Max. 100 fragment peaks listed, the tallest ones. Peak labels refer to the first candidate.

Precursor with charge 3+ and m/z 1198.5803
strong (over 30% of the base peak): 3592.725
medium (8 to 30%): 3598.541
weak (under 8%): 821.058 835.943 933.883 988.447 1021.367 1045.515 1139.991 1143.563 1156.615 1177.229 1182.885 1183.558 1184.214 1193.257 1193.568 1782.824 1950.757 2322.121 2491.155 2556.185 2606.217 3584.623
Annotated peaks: b11 1143.563 | y21 2322.121
Interpretation: QENSSSGINIIEPGTEYISNFTTHTINAPTETK, low

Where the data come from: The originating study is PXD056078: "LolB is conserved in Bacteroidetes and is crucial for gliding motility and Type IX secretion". Species of origin: Flavobacterium johnsoniae. Cleavage enzyme: trypsin. The measurements were made on timsTOF Pro.